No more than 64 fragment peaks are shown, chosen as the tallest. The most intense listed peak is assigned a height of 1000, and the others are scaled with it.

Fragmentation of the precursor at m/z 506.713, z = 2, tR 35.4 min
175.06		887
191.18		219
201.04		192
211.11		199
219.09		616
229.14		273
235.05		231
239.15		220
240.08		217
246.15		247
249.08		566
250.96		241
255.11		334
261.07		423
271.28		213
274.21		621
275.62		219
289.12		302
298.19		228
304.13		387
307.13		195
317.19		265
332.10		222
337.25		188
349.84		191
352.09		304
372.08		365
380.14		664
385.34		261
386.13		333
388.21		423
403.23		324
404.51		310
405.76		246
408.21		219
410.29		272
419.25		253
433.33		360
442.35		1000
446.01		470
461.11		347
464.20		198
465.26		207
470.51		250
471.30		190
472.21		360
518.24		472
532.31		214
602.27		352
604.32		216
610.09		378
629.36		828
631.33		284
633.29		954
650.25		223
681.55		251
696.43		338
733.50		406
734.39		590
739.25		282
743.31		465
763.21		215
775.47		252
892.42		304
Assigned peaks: {"633.29": "y5", "175.06": "y1", "380.14": "b3", "274.21": "y2", "518.24": "y4", "403.23": "y3", "352.09": "a3", "739.25": "b6", "317.19": "y5++"}
Sequences that fit:
1. (pyro)-QMHDDEVR	99%
Modifications: cyclisation to pyroglutamate on the N-terminus
Formula: C40H61N13O16S
Calculated monoisotopic mass: 1011.4080 Da
Cleavages seen: 5 of 7
Stretches of unproven order: Q1-H3

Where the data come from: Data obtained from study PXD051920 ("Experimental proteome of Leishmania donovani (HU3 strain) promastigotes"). Species: Leishmania donovani. Peptides were produced with trypsin as the protease. The mass spectrometer used for acquisition was LTQ Orbitrap Velos. The fragment scans are low resolution (about ±0.5 m/z).